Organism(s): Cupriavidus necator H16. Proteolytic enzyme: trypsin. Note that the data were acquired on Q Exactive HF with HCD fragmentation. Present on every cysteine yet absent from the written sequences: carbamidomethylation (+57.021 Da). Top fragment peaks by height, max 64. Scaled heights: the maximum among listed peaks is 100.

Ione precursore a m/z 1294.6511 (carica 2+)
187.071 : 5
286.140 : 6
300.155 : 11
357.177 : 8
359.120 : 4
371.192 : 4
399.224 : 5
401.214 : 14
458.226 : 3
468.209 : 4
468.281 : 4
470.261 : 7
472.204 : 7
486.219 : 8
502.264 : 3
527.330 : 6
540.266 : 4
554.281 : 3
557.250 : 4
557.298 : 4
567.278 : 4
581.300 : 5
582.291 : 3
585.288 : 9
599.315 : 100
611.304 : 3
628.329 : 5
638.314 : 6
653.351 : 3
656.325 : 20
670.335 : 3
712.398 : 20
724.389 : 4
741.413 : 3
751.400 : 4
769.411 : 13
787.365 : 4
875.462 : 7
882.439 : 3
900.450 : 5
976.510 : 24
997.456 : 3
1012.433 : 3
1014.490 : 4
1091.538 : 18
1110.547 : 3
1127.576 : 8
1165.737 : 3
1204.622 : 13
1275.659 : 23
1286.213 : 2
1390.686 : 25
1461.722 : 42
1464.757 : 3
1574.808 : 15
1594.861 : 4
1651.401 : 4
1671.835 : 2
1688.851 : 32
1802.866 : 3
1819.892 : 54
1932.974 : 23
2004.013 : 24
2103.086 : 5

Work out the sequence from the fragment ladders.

The precursor has m/z 1294.6511 and charge 2+, which gives a neutral mass of 2587.288 Da.

y ions in order from the C-terminus, measured from water plus a proton (19.018):
y 401.214: +382.196 = an open gap
y 502.264: +101.050 = T
y 599.315: +97.051 = P
y 712.398: +113.083 = L/I
y 875.462: +163.064 = Y
y 976.510: +101.048 = T
y 1091.538: +115.028 = D
y 1204.622: +113.084 = L/I
y 1275.659: +71.037 = A
y 1390.686: +115.027 = D
y 1461.722: +71.036 = A
y 1574.808: +113.086 = L/I
y 1688.851: +114.043 = N
y 1819.892: +131.041 = M
y 1932.974: +113.082 = L/I
y 2004.013: +71.039 = A
y 2103.086: +99.073 = V
From the last y ion to the whole peptide (MH+): 485.21 = an open gap

b series, N-terminal end first, starting from the mass of a proton (1.007):
b 187.071: +186.064 = possibly W, or A + D, or E + G
b 300.155: +113.084 = L/I
b 357.177: +57.022 = G
b 486.219: +129.042 = E
b 585.288: +99.069 = V
b 656.325: +71.037 = A
b 769.411: +113.086 = L/I
b 900.450: +131.039 = M
b 1014.490: +114.040 = N
b 1127.576: +113.086 = L/I

What the steps support is (186.064 Da)LGEVALMNLADALDTYLPT(382.196 Da); they leave the rest open. Leu and Ile weigh the same, so both are written L.

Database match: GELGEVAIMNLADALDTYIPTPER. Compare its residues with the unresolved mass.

186.064 Da is GE, whose residues add up to 186.064.
382.196 Da is PER, whose residues add up to 382.196.
Peptide mass: 2587.284 Da (calculated).

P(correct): 99%
Labelled peaks:
ion	m/z
b2	187.071
internal GEV	286.140
b3	300.155
b4	357.177
internal LADA	371.192
internal LGEV	399.224
y3	401.214
a5	458.226
b5-18	468.209
b5	486.219
y4	502.264
b6-18	567.278
y5-18	581.300
y5-17	582.291
b6	585.288
y5	599.315
a7	628.329
b7-18	638.314
b7	656.325
y6	712.398
a8	741.413
b8-18	751.400
b8	769.411
y7	875.462
b9-18	882.439
b9	900.450
y8	976.510
b10	1014.490
y9	1091.538
b11-17	1110.547
b11	1127.576
y10	1204.622
y11	1275.659
y12	1390.686
y13	1461.722
y14	1574.808
y15-17	1671.835
y15	1688.851
y16-17	1802.866
y16	1819.892
y17	1932.974
y18	2004.013
y19	2103.086